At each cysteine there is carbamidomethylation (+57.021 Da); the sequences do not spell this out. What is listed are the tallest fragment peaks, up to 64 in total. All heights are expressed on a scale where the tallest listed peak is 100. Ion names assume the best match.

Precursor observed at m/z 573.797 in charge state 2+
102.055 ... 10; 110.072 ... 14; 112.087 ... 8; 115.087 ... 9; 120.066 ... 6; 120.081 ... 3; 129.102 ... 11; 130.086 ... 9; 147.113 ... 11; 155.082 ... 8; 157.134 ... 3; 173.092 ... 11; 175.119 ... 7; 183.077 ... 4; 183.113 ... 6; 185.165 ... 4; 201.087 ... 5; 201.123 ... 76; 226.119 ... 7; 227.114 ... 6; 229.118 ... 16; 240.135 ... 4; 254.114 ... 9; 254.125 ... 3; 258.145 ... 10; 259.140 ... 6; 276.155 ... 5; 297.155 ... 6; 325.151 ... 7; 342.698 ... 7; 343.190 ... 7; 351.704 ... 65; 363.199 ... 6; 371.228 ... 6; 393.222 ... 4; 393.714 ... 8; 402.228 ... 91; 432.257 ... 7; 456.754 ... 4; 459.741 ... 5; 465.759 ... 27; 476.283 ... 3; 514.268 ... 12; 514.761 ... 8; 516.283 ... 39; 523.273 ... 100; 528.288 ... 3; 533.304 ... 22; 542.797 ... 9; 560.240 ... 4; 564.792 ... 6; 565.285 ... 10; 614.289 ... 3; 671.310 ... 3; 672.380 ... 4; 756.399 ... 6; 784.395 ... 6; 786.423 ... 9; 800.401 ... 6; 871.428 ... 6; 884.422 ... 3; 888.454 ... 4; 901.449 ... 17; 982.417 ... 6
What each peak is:
120.066: y1
363.199: y3
476.283: y4
533.304: y5
402.228: y7++
459.741: y8++
516.283: y9++
229.118: b2
614.289: b5
671.310: b6
784.395: b7
871.428: b8
514.268: b9++
102.055: y1-H2O
259.140: y2-NH3
672.380: y6-NH3
786.423: y7-NH3
393.222: y7-H2O++
393.714: y7-NH3++
901.449: y8-NH3
201.123: a2
756.399: a7
564.792: prec-H2O++
565.285: prec-NH3++
240.135: internal-GLS-H2O
258.145: internal-GLS
112.087: Imm-R-NH3
Possible identities:
1. DLDNRGLSRT	99%
Modifications: none; Elemental formula: C45H79N17O18; Calculated monoisotopic mass: 1145.5789 Da; Matched intensity: 49%; From protein: Dolichyl-diphosphooligosaccharide--protein glycosyltransferase subunit STT3A (Stt3a, P46978); Location: 696-705; Protein's organism: Mus musculus; Measured neutral mass: 1145.579 Da

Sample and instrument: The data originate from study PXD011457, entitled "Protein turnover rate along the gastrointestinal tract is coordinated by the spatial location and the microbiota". The biological source of the sample is Mus musculus. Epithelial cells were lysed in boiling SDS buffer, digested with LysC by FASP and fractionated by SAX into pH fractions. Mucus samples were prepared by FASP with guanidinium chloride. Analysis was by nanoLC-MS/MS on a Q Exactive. Experimental condition: fraction: SAX fraction pH 11. These are HCD spectra.